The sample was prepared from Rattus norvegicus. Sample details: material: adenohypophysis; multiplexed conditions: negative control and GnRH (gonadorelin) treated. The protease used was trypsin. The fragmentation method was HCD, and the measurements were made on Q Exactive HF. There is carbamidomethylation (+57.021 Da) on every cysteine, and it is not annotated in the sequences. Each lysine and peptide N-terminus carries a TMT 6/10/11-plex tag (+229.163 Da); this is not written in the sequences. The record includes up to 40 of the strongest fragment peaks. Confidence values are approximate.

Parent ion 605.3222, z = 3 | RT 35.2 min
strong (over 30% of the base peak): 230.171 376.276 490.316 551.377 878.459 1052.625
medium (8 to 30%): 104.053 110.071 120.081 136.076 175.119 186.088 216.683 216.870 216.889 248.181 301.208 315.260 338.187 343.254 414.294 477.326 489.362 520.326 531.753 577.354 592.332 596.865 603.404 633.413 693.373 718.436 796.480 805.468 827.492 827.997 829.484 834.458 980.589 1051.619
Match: FSGATGQMSDLNK
ID confidence: high
Modified residues: only the fixed ones
Calculated mass: 1812.9446 Da
Precursor error: +0.1 ppm
Explained intensity: 43%
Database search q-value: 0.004
Measured neutral mass: 1812.945 Da
Order not fixed by the main ion series: F1-A4, G6-Q7
Assignments: 104.053 is M immonium | 120.081 is F immonium | 230.171 is intact tag | 376.276 is y1 | 490.316 is y2 | 592.332 is b4 | 603.404 is y3 | 693.373 is b5 | 718.436 is y4 | 805.468 is y5 | 878.459 is b7